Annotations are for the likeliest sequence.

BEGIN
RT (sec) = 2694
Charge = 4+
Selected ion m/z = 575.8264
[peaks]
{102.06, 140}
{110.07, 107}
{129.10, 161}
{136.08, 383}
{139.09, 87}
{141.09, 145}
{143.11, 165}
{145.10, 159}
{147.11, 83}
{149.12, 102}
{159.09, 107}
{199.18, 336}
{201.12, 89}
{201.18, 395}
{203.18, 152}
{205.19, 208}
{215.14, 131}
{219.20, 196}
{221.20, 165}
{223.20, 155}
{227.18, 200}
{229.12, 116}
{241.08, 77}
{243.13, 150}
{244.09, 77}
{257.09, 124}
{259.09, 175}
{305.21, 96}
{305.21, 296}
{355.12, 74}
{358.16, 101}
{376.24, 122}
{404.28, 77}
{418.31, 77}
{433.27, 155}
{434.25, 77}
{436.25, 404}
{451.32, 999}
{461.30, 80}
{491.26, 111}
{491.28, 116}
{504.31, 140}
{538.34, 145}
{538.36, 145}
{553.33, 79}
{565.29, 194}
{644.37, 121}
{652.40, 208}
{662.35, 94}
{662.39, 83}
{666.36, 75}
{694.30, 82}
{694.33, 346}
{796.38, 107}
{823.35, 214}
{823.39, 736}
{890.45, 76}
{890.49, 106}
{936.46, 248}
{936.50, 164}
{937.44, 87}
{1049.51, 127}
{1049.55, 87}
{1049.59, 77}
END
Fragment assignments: 451.32 y1 +K(+304.21), 376.24 b1 +(+304.21)-A, 433.27 b2 +G, 504.31 b3 +A, 662.39 b5 +AS, 890.49 b7 +LD, 644.37 b5-H2O, 102.06 imm(E), 136.08 imm(Y), 305.21 whole tag
Putative IDs:
1. (+304.21)-AGAASLDVIQEVEYVK(+304.21): 0.90
Modifications: an iTRAQ 8-plex tag on the N-terminus and an iTRAQ 8-plex tag on K16; Chemical formula: C89[13C]14H170N24[15N]2O32; Calculated mass: 2299.2885 Da; Error: -5.2 ppm; Matched intensity: 23%; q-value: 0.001; Taxon: Felis catus; Order not shown by the fragments: A4-S5, L6-D7, V8-V15

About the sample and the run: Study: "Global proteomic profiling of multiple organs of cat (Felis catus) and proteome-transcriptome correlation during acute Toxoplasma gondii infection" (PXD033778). The sample derives from Felis catus. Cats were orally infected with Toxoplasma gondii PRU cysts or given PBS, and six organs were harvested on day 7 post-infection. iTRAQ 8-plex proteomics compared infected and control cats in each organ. Recorded for this sample: time: 7 days post-infection. Peptides were produced with trypsin as the protease. For these measurements the instrument was TripleTOF 5600.